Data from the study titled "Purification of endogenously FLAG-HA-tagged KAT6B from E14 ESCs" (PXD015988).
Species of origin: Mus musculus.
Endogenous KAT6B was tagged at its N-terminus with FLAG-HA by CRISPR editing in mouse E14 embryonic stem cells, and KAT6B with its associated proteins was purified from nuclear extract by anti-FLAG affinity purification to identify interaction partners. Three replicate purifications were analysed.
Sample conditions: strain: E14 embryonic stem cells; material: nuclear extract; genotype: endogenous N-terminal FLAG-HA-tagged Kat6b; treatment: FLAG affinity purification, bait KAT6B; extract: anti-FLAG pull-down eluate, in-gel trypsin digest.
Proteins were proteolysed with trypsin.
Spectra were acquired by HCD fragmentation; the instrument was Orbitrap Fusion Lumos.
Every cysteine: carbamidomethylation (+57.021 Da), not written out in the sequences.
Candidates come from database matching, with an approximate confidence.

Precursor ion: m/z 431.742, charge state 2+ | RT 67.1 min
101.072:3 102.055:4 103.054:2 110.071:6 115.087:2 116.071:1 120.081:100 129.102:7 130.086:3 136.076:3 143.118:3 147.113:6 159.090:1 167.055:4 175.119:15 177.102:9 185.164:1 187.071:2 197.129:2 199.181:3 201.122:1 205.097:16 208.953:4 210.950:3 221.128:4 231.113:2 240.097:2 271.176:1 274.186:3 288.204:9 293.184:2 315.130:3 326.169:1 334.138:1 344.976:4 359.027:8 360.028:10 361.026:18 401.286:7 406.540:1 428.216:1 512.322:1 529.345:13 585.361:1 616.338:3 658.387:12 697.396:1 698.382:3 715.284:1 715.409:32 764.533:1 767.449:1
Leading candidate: FGEQILR (confidence 99%)
Modifications: none | Elemental formula: C39H63N11O11 | Calculated mass: 861.4709 Da | Intensity explained: 66% | Bonds covered: 6 of 6 | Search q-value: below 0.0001 | Protein: Actin-related protein 6 (Actr6, A0A0R4J009) | Protein's organism: Mus musculus | Precursor neutral mass: 861.469 Da | Residues the ladder does not order: none
Identified fragments: {"175.12": "y1 +R", "288.20": "y2 +L", "401.29": "y3 +I", "529.35": "y4 +Q", "658.39": "y5 +E", "715.41": "y6 +G", "205.10": "b2 +FG", "334.14": "b3 +E", "271.18": "y2-NH3", "512.32": "y4-NH3", "697.40": "y6-H2O", "698.38": "y6-NH3", "177.10": "a2", "187.07": "internal GE", "315.13": "internal GEQ", "428.22": "internal GEQI", "101.07": "immonium Q", "102.06": "immonium E", "120.08": "immonium F"}